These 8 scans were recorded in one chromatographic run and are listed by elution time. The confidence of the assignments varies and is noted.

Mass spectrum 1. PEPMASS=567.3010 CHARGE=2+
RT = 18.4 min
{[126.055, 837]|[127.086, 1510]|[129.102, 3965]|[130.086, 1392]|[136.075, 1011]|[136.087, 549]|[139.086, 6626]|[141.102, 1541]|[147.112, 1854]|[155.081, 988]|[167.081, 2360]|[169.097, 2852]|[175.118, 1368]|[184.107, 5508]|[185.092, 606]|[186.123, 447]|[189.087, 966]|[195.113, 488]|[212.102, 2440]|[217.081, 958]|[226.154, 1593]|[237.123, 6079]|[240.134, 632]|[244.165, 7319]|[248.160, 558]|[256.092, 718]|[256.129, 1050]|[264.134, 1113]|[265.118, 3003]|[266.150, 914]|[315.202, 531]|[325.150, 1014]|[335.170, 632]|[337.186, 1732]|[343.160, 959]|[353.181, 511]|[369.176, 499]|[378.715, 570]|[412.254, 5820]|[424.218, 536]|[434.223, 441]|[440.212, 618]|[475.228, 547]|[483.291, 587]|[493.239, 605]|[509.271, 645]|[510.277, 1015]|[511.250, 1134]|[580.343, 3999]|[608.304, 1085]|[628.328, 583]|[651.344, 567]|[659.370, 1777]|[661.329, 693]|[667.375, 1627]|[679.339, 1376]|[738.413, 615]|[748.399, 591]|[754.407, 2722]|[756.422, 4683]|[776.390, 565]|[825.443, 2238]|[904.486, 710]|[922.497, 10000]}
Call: [Carbamidomethyl]-GPPASSPAPAPK - high
Explained intensity: 61% | Residues whose order the peaks leave open: none
Identified fragments: 147.11 = y1, 244.17 = y2, 315.20 = y3, 412.25 = y4, 483.29 = y5, 580.34 = y6, 667.38 = y7, 754.41 = y8, 825.44 = y9, 922.50 = y10, 510.28 = y11++, 212.10 = b2, 129.10 = y1-H2O, 130.09 = y1-NH3, 226.15 = y2-H2O, 904.49 = y10-H2O, 184.11 = a2, 141.10 = PA-CO internal, 167.08 = SP-H2O internal, 169.10 = PA internal, 185.09 = SP internal, 195.11 = PP internal, 240.13 = APA internal, 256.13 = PAS internal, 266.15 = PPA internal, 337.19 = PAPA internal, 343.16 = PASS internal, 353.18 = PPAS internal, 440.21 = PPASS internal, 511.25 = PASSPA internal

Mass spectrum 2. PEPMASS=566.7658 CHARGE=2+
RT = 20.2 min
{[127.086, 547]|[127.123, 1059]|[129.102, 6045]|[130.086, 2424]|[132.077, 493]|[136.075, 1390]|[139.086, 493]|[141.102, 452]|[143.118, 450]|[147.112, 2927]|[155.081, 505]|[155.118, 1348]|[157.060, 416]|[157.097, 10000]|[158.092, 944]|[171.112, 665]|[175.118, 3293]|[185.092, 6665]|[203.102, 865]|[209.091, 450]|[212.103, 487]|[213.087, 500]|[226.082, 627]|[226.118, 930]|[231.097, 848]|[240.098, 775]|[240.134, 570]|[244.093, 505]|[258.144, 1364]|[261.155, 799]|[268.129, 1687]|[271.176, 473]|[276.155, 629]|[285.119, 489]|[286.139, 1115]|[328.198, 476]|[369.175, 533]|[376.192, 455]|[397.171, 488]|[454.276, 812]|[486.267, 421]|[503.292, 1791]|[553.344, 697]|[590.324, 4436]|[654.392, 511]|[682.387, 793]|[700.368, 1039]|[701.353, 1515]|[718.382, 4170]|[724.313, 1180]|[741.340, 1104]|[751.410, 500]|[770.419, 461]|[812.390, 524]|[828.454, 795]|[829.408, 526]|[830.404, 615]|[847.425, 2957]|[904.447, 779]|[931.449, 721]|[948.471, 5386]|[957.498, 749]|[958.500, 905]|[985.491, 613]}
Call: not identified

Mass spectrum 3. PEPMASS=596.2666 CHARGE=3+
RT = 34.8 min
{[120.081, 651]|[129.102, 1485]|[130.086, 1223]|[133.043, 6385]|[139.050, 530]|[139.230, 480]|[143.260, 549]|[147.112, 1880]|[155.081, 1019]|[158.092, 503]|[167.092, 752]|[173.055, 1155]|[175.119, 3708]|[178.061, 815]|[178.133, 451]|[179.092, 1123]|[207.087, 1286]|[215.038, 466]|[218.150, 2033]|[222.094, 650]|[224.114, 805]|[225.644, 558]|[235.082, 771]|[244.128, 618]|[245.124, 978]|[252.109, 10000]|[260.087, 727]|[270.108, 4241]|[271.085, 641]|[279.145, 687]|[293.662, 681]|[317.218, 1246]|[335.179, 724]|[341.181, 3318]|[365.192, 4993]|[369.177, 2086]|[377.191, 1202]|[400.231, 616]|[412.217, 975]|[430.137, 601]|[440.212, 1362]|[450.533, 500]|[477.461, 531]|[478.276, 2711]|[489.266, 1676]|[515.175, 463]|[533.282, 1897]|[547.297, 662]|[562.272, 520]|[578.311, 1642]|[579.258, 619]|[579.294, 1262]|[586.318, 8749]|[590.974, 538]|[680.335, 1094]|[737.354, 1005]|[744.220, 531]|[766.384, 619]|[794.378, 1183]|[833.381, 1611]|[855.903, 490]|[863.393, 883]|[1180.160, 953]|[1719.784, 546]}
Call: [Carbamidomethyl]-GHIISDGGC[Carbamidomethyl]SC[Carbamidomethyl]PGDVAK - low or GH[Carbamidomethyl]IISDGGC[Carbamidomethyl]SC[Carbamidomethyl]PGDVAK - very low
Identified fragments (best match): 147.11 = y1, 218.15 = y2, 317.22 = y3, 489.27 = y5, 586.32 = y6, 293.66 = y6++, 833.38 = y8, 252.11 = b2, 365.19 = b3, 478.28 = b4, 680.34 = b6, 737.35 = b7, 794.38 = b8, 129.10 = y1-H2O, 130.09 = y1-NH3, 547.30 = b5-H2O, 224.11 = a2, 766.38 = a8, 155.08 = PG internal, 173.06 = DG internal, 260.09 = SDG internal, 270.11 = PGD internal, 369.18 = PGDV internal, 430.14 = C[Carbamidomethyl]PGD internal, 440.21 = PGDVA internal, 133.04 = imm. C(cam)

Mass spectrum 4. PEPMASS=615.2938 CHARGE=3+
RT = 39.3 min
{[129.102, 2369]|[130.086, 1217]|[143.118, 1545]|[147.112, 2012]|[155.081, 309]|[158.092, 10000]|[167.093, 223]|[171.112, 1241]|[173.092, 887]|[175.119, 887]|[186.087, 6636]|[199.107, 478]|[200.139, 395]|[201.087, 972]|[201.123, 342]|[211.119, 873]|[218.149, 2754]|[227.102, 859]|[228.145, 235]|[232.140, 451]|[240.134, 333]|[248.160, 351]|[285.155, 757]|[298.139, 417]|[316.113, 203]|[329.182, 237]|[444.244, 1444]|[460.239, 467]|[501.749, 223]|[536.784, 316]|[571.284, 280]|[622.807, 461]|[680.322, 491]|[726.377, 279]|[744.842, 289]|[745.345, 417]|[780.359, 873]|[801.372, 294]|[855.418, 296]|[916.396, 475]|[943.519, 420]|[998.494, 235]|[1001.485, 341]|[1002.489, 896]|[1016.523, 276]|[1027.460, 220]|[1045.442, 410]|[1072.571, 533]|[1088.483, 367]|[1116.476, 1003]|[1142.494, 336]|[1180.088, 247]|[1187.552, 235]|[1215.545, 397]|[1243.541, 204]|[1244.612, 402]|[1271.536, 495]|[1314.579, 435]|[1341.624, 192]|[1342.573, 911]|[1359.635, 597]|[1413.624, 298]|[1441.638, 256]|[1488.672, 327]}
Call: [Carbamidomethyl]-GAVAEDGDELRTEPEAK - moderate
Identified fragments: 147.11 = y1, 218.15 = y2, 444.24 = y4, 943.52 = y8, 1072.57 = y9, 536.78 = y9++, 1244.61 = y11, 622.81 = y11++, 1359.64 = y12, 680.32 = y12++, 1488.67 = y13, 744.84 = y13++, 780.36 = y14++, 186.09 = b2, 285.16 = b3, 129.10 = y1-H2O, 130.09 = y1-NH3, 200.14 = y2-H2O, 201.12 = y2-NH3, 329.18 = y3-H2O, 1341.62 = y12-H2O, 158.09 = a2, 143.12 = AV-CO internal, 171.11 = AV internal, 173.09 = AE-CO internal, 199.11 = EP-CO internal, 201.09 = AE internal, 227.10 = EP internal, 298.14 = PEA internal, 316.11 = AED internal, 745.35 = y13++ M+1

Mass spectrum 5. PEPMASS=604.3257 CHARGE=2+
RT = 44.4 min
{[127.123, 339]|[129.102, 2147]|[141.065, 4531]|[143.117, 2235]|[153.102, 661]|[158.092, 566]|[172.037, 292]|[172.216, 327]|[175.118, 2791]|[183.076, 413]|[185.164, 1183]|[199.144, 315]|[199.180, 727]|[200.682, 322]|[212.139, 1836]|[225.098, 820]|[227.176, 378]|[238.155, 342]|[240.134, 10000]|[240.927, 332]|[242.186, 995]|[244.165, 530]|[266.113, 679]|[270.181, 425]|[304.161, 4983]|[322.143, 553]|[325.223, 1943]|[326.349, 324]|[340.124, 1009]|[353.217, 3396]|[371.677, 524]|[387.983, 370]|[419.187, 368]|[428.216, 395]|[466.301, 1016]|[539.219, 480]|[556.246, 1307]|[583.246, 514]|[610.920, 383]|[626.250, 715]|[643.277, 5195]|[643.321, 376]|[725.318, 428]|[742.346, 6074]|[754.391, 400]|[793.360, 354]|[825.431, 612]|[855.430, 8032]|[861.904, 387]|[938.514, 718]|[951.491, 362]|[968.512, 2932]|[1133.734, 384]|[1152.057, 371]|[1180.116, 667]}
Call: [Delta:H(2)C(2)]-GGVILVSHDER - high
Explained intensity: 78% | Residues whose order the peaks leave open: G1-G2
Identified fragments: 175.12 = y1, 304.16 = y2, 419.19 = y3, 556.25 = y4, 643.28 = y5, 322.14 = y5++, 742.35 = y6, 371.68 = y6++, 855.43 = y7, 428.22 = y7++, 968.51 = y8, 141.07 = b2, 240.13 = b3, 353.22 = b4, 466.30 = b5, 158.09 = y1-NH3, 539.22 = y4-NH3, 626.25 = y5-NH3, 725.32 = y6-NH3, 951.49 = y8-NH3, 212.14 = a3, 325.22 = a4, 199.18 = IL-CO internal, 225.10 = SH internal, 227.18 = IL internal, 270.18 = GVI internal, 340.12 = SHD internal

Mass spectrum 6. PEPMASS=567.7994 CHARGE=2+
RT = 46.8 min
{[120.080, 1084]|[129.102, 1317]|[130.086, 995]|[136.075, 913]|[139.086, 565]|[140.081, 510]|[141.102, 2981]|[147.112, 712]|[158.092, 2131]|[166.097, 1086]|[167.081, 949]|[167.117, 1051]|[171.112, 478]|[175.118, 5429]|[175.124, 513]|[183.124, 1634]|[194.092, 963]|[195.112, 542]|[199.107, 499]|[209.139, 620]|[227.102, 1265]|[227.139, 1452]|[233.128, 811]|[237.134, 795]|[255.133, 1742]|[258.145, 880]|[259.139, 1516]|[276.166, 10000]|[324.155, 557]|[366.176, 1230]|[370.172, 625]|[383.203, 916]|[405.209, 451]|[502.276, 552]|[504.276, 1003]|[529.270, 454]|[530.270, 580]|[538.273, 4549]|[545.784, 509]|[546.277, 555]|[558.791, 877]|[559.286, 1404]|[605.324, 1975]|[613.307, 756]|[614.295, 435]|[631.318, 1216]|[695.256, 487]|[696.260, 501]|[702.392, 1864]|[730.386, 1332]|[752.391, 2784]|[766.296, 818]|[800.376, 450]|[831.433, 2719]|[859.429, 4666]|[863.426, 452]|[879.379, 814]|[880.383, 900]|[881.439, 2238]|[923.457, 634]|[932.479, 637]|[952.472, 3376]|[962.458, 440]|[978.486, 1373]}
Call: [Delta:H(2)C(2)]-RAEFTVETR - high
Explained intensity: 60% | Residues whose order the peaks leave open: none
Identified fragments: 175.12 = y1, 276.17 = y2, 405.21 = y3, 504.28 = y4, 605.32 = y5, 752.39 = y6, 881.44 = y7, 952.47 = y8, 183.12 = b1, 383.20 = b3, 530.27 = b4, 631.32 = b5, 730.39 = b6, 859.43 = b7, 158.09 = y1-NH3, 259.14 = y2-NH3, 863.43 = y7-H2O, 237.13 = b2-NH3, 366.18 = b3-NH3, 613.31 = b5-H2O, 614.30 = b5-NH3, 502.28 = a4, 702.39 = a6, 831.43 = a7, 558.79 = precursor-H2O++, 559.29 = precursor-NH3++, 120.08 = imm. F

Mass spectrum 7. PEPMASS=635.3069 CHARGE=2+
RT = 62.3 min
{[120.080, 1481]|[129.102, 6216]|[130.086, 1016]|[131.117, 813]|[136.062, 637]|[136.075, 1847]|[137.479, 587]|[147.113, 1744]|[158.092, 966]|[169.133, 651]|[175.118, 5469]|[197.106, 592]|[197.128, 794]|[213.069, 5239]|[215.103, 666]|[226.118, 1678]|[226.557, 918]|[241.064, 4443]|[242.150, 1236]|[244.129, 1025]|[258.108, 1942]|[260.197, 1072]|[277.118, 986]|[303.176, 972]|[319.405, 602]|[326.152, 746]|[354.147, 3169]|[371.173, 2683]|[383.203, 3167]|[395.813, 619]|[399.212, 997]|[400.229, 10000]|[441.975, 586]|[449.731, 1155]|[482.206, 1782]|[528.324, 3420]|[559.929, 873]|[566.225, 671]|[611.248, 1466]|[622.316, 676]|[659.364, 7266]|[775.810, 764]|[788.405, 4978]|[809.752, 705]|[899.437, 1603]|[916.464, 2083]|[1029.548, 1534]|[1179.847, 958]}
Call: C[Pyro-carbamidomethyl]PLQEMKPQR - moderate
Identified fragments: 175.12 = y1, 303.18 = y2, 400.23 = y3, 528.32 = y4, 659.36 = y5, 788.41 = y6, 916.46 = y7, 1029.55 = y8, 241.06 = b2, 354.15 = b3, 482.21 = b4, 611.25 = b5, 158.09 = y1-NH3, 383.20 = y3-NH3, 899.44 = y7-NH3, 449.73 = y7-H2O++, 213.07 = a2, 326.15 = a3, 226.12 = PQ internal, 242.15 = LQ internal, 258.11 = QE internal

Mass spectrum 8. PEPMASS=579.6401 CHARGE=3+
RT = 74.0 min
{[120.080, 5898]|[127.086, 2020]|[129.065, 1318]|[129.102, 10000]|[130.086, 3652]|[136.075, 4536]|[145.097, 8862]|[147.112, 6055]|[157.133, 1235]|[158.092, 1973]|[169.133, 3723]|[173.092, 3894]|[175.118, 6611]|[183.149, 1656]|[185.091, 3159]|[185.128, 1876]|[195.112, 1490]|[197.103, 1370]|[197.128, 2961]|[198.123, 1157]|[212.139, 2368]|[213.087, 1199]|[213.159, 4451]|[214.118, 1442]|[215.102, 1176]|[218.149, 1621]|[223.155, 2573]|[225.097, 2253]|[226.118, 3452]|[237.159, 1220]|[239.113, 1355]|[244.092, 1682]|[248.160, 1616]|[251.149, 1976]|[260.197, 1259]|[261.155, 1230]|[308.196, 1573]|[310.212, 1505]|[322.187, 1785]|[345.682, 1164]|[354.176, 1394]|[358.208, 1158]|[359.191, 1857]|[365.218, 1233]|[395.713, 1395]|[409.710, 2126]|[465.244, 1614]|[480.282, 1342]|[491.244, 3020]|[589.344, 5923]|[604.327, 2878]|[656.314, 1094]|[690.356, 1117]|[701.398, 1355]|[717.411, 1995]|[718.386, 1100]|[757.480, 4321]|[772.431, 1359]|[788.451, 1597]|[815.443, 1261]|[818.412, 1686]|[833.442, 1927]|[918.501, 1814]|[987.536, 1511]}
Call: [Delta:H(2)C(2)]-TLSHPQQMALLDQTK - high
Explained intensity: 30% | Residues whose order the peaks leave open: T1-H4, P5-Q6, D12-Q13
Identified fragments: 147.11 = y1, 248.16 = y2, 491.24 = y4, 604.33 = y5, 717.41 = y6, 788.45 = y7, 465.24 = b4, 690.36 = b6, 345.68 = b6++, 818.41 = b7, 409.71 = b7++, 129.10 = y1-H2O, 130.09 = y1-NH3, 358.21 = y3-H2O, 359.19 = y3-NH3, 213.16 = a2, 354.18 = PQQ internal

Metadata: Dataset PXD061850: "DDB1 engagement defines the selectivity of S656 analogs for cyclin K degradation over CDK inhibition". Organism(s): Homo sapiens. Sample details: strain: OCI-AML5; material: cells. The protease here was trypsin. Fragmentation: HCD; instrument: Q Exactive HF.